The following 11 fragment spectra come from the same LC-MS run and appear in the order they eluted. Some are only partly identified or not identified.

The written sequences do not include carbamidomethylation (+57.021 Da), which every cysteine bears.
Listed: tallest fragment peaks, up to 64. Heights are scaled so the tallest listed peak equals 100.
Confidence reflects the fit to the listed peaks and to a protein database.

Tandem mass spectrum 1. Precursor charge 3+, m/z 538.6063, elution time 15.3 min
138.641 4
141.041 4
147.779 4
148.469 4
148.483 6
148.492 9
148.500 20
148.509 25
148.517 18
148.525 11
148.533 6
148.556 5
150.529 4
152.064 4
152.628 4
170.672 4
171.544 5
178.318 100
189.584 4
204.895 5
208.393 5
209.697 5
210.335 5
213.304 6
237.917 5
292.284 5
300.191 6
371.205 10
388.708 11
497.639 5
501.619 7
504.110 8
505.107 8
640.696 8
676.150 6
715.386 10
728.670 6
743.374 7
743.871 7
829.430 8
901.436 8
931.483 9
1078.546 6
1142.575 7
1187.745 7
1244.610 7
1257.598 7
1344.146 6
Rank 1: AGPQWQTNNKDQVK, 0.90
Backbone bonds with an ion: 6 of 13 | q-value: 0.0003 | Neutral mass: 1612.797 Da | Order not shown by the fragments: A1-G2, P3-Q4, W5-T7, N9-K10, Q12-K14
Peak annotations: c4 at 371.205, z6 at 715.386, y12++ at 743.374, y12++ M+1 at 743.871, z7 at 829.430, z8+H at 931.483, c10 at 1142.575, z10 at 1244.610, c11 at 1257.598

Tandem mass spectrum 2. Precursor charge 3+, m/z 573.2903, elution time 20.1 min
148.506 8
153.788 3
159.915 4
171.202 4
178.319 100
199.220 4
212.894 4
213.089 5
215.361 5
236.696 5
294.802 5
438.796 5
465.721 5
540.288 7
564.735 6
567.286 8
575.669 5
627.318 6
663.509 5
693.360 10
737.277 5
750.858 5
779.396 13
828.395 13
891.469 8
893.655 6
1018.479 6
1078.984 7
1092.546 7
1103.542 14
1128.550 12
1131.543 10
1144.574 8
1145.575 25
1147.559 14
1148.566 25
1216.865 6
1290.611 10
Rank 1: SGHIQSGGSTITM(+15.99)QVAK, 0.90
Backbone bonds with an ion: 7 of 16 | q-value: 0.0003 | Neutral mass: 1716.849 Da | Order not shown by the fragments: S1-G2, H3-Q5, G7-S9, T10-I11, T12-M13, Q14-V15, A16-K17
Peak annotations: c5 at 540.288, parent-H2O+++ at 567.286, c6 at 627.318, y6 at 693.360, b15++ at 750.858, z15++ at 779.396, c9 at 828.395, z8 at 891.469, z11 at 1092.546, c13 at 1290.611

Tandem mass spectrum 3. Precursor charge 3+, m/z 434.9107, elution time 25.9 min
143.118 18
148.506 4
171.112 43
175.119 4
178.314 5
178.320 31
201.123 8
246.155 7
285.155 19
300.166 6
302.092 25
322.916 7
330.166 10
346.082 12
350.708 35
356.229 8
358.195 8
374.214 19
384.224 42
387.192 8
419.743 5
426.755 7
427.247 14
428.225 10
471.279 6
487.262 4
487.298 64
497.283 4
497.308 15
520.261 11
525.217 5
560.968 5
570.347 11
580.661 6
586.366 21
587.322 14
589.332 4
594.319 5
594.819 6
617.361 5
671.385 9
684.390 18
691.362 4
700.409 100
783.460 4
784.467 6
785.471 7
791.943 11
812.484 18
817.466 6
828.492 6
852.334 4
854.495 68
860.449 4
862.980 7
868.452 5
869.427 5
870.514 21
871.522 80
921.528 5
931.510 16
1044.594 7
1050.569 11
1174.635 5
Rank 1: VHEHILANLEK, 0.90
Backbone bonds with an ion: 9 of 10 | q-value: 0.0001 | Neutral mass: 1301.710 Da | Order not shown by the fragments: L6-A7
Peak annotations: z4 at 487.262, c4 at 520.261, c10++ at 587.322, z10++ at 594.319, z10++ M+1 at 594.819, z6 at 671.385, y7-NH3 at 783.460, z7 at 784.467, z7+H at 785.471, c7 at 817.466, z8 at 921.528, c8 at 931.510, c9 at 1044.594, z9 at 1050.569

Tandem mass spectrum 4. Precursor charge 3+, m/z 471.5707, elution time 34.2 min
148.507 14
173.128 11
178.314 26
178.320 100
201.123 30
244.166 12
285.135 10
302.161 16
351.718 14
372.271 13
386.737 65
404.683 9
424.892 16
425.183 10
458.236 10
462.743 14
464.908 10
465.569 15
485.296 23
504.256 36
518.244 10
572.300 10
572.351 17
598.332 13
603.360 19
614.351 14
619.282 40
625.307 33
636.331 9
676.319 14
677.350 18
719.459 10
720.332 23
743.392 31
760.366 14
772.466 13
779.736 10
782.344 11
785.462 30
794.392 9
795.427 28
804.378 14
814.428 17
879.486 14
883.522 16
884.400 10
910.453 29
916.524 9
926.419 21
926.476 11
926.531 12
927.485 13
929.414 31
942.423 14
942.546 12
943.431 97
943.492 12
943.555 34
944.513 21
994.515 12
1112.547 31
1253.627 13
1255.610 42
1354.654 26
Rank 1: FHTTDYFKPTR, 0.99
Backbone bonds with an ion: 7 of 10 | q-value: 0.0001 | Neutral mass: 1411.690 Da | Order not shown by the fragments: K8-T10
Peak annotations: b2 at 285.135, c2 at 302.161, parent-H2O+++ at 465.569, z4 at 485.296, c4 at 504.256, c5 at 619.282, z10++ at 625.307, c6 at 782.344, z6 at 795.427, z7 at 910.453, y7 at 926.476, c7 at 929.414, z9 at 1112.547, c10 at 1255.610

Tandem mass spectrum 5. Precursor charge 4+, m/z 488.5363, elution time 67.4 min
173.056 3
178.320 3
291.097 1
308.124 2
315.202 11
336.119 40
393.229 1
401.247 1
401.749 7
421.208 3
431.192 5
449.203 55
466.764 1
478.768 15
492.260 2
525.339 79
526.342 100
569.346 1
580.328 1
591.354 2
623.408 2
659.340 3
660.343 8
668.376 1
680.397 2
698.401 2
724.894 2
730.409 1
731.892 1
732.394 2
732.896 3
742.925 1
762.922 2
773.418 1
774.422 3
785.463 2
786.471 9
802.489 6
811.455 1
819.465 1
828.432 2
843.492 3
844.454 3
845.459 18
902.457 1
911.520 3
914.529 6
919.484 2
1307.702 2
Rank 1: IVTHQGLLSSKDVELAIK, 0.90
Backbone bonds with an ion: 7 of 17 | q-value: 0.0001 | Neutral mass: 1950.116 Da | Order not shown by the fragments: I1-V2, Q5-K11, D12-V13, L15-I17
Peak annotations: b9-NH3++ at 466.764, y16+++ at 580.328, c11++ at 591.354, c13++ at 698.401, z14++ at 742.925, c14++ at 762.922, z15++ at 811.455, y15++ at 819.465, c17++ at 911.520
Likely co-fragmented peptide: DGYIPLPAK, 2+, precursor 487.27. Ions: b2 at 173.056, y3 at 315.202, b3 at 336.119, b4 at 449.203, y5 at 525.339, b6 at 659.340

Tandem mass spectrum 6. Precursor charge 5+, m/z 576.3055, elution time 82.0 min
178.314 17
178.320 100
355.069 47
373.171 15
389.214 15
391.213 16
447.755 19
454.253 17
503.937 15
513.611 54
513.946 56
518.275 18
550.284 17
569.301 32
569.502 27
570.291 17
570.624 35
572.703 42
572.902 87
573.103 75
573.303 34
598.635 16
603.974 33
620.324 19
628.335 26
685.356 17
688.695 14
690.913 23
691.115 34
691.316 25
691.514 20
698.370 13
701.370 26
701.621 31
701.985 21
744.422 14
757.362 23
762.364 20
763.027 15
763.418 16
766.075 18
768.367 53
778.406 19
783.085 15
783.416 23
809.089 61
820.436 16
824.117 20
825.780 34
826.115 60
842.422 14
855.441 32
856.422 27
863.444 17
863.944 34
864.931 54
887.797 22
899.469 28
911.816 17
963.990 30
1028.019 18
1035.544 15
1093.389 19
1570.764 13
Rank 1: EAGEKIVDLLTPGNANASEQLKEHVSK, 0.99
Backbone bonds with an ion: 15 of 26 | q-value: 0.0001 | Neutral mass: 2876.491 Da | Order not shown by the fragments: E1-E4, P12-A15, A17-S18, L21-K22, H24-V25, S26-K27
Peak annotations: z4 at 454.253, y16+++ at 570.291, parent-H2O^5 at 572.703, parent-NH3^5 at 572.902, parent-NH3^5 M+1 at 573.103, parent-NH3^5 M+2 at 573.303, z17+++ at 598.635, y17+++ at 603.974, z11++ at 620.324, b6 at 628.335, y12++ at 685.356, c7 at 744.422, c15++ at 763.418, c22+++ at 766.075, z22+++ at 783.085, z22+++ M+1 at 783.416, c23+++ at 809.089, c16++ at 820.436, z23+++ at 825.780, z23+++ M+1 at 826.115, b8 at 842.422, c25+++ at 887.797, c18++ at 899.469, c19++ at 963.990, c20++ at 1028.019

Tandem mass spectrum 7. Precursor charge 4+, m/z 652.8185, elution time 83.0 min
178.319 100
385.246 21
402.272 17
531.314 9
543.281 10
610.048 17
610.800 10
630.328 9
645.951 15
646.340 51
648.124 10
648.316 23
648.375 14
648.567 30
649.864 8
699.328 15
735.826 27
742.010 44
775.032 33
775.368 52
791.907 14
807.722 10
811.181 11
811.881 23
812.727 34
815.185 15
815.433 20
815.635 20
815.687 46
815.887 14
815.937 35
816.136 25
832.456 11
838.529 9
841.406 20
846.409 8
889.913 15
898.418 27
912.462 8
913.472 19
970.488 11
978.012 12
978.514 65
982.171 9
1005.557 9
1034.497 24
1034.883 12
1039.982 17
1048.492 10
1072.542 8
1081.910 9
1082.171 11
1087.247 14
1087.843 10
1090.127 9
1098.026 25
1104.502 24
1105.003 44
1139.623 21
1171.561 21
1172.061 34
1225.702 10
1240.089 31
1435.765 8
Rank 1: ATLVEFPGLGHAPQM(+15.99)EEPEQFHK, 0.99
Backbone bonds with an ion: 14 of 22 | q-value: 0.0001 | Neutral mass: 2607.245 Da | Order not shown by the fragments: F6-G8, L9-H11, A12-Q14, E17-E19
Peak annotations: b4 at 385.246, c4 at 402.272, c5 at 531.314, z4 at 543.281, parent-H2O++++ at 648.316, parent-NH3++++ at 648.567, z12++ at 735.826, y19+++ at 742.010, y20+++ at 775.032, y20+++ M+1 at 775.368, c15++ at 791.907, y21+++ at 812.727, b8 at 815.433, c8 at 832.456, y22+++ at 846.409, z7 at 898.418, z18++ at 1039.982, c20++ at 1098.026, z19++ at 1104.502, z19++ M+1 at 1105.003, c11 at 1139.623, c21++ at 1171.561, c21++ M+1 at 1172.061, c22++ at 1240.089, c14 at 1435.765

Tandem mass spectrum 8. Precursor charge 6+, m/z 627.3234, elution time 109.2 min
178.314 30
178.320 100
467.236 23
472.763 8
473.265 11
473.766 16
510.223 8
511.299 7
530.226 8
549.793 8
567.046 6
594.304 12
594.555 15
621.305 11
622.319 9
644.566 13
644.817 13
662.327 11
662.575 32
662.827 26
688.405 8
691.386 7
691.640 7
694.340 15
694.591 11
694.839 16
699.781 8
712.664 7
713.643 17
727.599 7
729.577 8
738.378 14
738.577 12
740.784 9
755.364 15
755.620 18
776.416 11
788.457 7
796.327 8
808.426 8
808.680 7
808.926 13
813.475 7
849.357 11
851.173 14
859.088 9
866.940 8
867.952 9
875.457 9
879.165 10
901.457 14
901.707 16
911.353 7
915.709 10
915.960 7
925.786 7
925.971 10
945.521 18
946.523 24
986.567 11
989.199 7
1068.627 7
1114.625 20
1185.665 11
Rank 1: VLEQIAALMQAKPSKLPQVADLRDESDHENPCR, 0.90
Backbone bonds with an ion: 9 of 32 | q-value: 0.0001 | Neutral mass: 3757.897 Da | Order not shown by the fragments: V1-M9, K12-K15, L16-V19, A20-L22, R23-S26, H28-E29, N30-R33
Peak annotations: z4 at 530.226, c19+++ at 688.405, z11++ at 699.781, z6 at 796.327, c15++ at 813.475, z14++ at 849.357, z22+++ at 859.088, z7 at 911.353, c9 at 986.567, c10 at 1114.625, c11 at 1185.665

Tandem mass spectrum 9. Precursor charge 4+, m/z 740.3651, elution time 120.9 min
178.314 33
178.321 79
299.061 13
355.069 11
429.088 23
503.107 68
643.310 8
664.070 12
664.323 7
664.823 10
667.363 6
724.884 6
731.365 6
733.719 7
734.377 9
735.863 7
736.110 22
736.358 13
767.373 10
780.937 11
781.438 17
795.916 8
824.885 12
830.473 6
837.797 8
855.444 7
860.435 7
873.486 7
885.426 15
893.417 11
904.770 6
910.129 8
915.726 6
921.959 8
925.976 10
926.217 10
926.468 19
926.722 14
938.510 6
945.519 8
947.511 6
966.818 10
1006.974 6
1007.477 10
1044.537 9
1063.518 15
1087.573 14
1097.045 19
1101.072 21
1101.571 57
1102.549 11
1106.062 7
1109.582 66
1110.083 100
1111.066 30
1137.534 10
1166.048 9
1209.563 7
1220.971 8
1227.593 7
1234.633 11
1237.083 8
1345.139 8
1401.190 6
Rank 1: SSVSQALCALNGATAIEGDSFHPAANIEK, 0.60
Neutral mass: 2957.431 Da
Peak annotations: y12++ at 643.310, parent-H2O++++ at 735.863, parent-NH3++++ at 736.110, parent-NH3++++ M+1 at 736.358, y21++ at 1063.518, c23++ at 1166.048, z24++ at 1227.593, c25++ at 1237.083

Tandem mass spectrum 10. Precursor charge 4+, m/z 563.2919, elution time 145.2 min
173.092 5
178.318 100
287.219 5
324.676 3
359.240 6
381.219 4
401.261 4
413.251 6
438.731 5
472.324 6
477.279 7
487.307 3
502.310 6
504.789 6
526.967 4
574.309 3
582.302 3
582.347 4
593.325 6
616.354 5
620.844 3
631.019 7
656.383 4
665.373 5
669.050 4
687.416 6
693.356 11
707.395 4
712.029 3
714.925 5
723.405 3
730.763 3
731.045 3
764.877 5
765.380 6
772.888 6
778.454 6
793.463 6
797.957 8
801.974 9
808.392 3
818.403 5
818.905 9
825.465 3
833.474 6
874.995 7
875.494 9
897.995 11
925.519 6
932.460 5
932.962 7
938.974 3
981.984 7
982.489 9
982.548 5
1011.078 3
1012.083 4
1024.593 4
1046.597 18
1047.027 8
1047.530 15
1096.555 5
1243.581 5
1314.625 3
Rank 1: TAVSFISDFEEAIAHEVTKR, 0.99
Backbone bonds with an ion: 11 of 19 | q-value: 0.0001 | Neutral mass: 2249.138 Da | Order not shown by the fragments: T1-A2, S4-F5, D8-E11, I13-H15, T18-K19
Peak annotations: b2 at 173.092, y8++ at 477.279, z4 at 487.307, z9++ at 504.789, y15+++ at 582.302, z5 at 616.354, y18+++ at 693.356, c7 at 723.405, z13++ at 764.877, z13++ M+1 at 765.380, y13++ at 772.888, z14++ at 808.392, c15++ at 818.403, c15++ M+1 at 818.905, c17++ at 932.460, c17++ M+1 at 932.962, z17++ at 981.984, z17++ M+1 at 982.489, y9 at 1024.593, c19++ at 1047.027, c19++ M+1 at 1047.530, c11 at 1243.581, c12 at 1314.625

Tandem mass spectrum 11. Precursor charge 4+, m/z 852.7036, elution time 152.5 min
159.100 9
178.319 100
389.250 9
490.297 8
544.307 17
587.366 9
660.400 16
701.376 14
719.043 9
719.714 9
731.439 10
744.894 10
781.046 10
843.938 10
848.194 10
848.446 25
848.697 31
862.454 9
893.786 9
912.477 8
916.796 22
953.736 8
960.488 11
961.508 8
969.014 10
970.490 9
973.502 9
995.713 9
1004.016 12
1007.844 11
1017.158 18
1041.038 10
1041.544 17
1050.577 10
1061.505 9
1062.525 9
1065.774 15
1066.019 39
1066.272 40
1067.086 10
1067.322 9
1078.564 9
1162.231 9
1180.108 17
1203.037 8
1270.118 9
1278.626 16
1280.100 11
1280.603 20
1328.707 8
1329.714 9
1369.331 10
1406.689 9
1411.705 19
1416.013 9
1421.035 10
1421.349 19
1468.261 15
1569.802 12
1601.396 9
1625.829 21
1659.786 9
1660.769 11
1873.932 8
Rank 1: EIMQHIAPLGPVYQAGTLSGNPLAM(+15.99)AAGLTTLR, 0.90
Backbone bonds with an ion: 12 of 32 | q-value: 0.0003 | Neutral mass: 3406.785 Da | Order not shown by the fragments: E1-L9, G10-G16, N21-A26, T31-L32
Peak annotations: z1 at 159.100, y3 at 389.250, y4 at 490.297, z5 at 587.366, y6 at 660.400, y14++ at 701.376, y7 at 731.439, y15++ at 744.894, z17++ at 843.938, parent-H2O++++ at 848.194, parent-NH3++++ at 848.446, parent-NH3++++ M+1 at 848.697, c17++ at 912.477, b18++ at 960.488, c18++ at 969.014, b19++ at 1004.016, c20++ at 1041.038, c20++ M+1 at 1041.544, c9 at 1050.577, z24++ at 1180.108, z13 at 1328.707, z13+H at 1329.714, c28++ at 1411.705, c29++ at 1468.261, c32++ at 1625.829

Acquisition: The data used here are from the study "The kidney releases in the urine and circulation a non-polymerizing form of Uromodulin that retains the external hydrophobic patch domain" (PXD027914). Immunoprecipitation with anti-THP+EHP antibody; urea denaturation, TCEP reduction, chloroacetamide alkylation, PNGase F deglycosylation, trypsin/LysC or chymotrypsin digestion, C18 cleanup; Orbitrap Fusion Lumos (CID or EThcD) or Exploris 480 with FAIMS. Conditions of this sample: organism: Homo sapiens; method: Orbitrap Fusion Lumos, trypsin digest, EThcD. Protease for the digest: trypsin. Ion dissociation was performed by EThcD.